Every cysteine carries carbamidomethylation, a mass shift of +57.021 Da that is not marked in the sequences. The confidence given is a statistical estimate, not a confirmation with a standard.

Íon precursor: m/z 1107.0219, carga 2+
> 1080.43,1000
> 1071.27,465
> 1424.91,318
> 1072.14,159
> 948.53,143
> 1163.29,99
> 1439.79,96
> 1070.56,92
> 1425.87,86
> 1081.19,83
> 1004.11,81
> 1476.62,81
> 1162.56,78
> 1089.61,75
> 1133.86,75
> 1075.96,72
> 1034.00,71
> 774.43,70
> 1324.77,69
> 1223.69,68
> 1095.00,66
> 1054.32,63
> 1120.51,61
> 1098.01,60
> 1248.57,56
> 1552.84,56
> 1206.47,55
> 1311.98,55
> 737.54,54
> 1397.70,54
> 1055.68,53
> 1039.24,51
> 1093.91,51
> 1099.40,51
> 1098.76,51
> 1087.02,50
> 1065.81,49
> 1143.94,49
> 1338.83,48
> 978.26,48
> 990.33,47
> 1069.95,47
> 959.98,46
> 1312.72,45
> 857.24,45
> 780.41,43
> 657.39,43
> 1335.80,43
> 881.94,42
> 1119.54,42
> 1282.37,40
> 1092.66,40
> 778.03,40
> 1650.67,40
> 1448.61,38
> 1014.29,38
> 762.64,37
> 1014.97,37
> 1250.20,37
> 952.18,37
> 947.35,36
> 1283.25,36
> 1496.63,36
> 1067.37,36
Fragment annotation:
ion	m/z
y8-NH3	948.53
y12	1439.79
b12	1476.62
b6	774.43
y10	1223.69
b10	1248.57
y13	1552.84
y6	737.54
y11	1338.83
y16(2+)	959.98
b9	1119.54
Suggested sequence: FFNHDLTDEEIDTIYNVK
Confidence: firm
Elemental formula: C100H145N23O34; Monoisotopic mass: 2212.0324 Da; Matched intensity: 14%; Backbone bonds with an ion: 8 of 17; Measured neutral mass: 2212.029 Da

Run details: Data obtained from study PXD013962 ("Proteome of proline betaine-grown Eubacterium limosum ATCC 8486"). Sample origin: Eubacterium limosum. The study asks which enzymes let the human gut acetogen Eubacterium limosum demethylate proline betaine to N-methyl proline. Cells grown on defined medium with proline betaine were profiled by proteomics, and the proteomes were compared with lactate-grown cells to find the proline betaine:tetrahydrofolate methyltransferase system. Anaerobic cultures harvested at OD600 0.45; cryogrinding, RIPA and urea/thiourea lysis, TCA precipitation, trypsin digestion; 2D LC (high-pH C18, 8 fractions, then low-pH C18) on Orbitrap Fusion with CID/ETD ion-trap MS2. Conditions of this sample: strain: ATCC 8486; material: cells; medium: defined medium with 50 mM proline betaine; treatment: growth substrate proline betaine. The protease here was trypsin. The experiment used Orbitrap Fusion as its mass spectrometer. Low-resolution MS/MS; allow 0.5 m/z on fragment masses.